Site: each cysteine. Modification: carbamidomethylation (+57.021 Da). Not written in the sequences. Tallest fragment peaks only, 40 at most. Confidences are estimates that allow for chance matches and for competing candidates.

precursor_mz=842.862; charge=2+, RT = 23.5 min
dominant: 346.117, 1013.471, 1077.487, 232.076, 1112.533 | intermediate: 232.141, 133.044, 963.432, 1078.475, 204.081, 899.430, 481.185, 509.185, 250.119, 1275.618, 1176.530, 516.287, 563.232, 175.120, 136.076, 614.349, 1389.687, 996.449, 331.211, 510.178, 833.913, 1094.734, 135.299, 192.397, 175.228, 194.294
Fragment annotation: 175.12: y1 | 232.14: y2 | 331.21: y3 | 516.29: y5 | 963.43: y9 | 1077.49: y10 | 1176.53: y11 | 232.08: b2 | 346.12: b3 | 509.19: b4 | 899.43: y9-CH4SO | 1275.62: y12-CH4SO | 133.04: a1 | 204.08: a2 | 481.19: a4 | 136.08: imm(Y)
Possible sequences:
  CANYVNGNM[Oxidation]ENAVGR, firm
Molecular formula: C66H105N23O25S2 | Bond coverage: 9 of 14 | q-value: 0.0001 | Neutral mass: 1683.709 Da | Stretches of unproven order: C1-A2, G7-E10, N11-A12

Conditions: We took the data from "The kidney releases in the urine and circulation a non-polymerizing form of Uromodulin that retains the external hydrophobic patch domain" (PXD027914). The specimen is from Homo sapiens. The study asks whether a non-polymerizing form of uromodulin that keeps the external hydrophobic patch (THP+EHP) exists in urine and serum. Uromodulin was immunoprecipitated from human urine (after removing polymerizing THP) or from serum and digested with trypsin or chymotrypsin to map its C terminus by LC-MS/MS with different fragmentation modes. Recorded for this sample: material: urine; method: Orbitrap Exploris 480, FAIMS 3 compensation voltages, 180 min gradient. The proteins had been digested by trypsin. Spectra were acquired by HCD fragmentation.